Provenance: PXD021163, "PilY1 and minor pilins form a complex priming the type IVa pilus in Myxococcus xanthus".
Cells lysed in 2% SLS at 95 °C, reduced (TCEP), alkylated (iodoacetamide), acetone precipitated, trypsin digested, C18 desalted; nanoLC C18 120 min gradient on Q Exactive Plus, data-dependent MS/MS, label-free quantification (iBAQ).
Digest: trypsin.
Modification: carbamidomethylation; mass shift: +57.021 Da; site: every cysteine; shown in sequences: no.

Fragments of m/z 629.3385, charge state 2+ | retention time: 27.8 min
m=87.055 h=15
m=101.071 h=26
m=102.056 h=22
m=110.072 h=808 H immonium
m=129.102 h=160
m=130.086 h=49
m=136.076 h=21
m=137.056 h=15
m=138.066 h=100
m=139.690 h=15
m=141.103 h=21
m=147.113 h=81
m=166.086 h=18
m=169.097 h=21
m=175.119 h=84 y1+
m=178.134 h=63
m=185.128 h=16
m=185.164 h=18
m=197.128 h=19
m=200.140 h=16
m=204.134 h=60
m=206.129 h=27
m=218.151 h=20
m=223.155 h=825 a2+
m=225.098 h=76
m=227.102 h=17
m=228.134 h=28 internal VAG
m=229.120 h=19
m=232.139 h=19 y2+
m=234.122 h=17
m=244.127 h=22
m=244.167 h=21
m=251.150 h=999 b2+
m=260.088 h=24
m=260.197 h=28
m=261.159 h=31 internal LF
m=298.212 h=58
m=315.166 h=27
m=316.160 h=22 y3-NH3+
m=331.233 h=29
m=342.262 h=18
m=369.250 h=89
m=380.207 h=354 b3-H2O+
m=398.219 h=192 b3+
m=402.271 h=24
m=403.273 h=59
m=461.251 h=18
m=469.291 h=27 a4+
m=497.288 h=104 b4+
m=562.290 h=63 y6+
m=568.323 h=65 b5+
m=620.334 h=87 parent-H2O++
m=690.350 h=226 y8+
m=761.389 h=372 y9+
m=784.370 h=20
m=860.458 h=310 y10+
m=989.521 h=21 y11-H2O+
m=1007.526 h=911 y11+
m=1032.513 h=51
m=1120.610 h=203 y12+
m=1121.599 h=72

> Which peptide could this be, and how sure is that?
* HLFVAGATGATGR (0.99)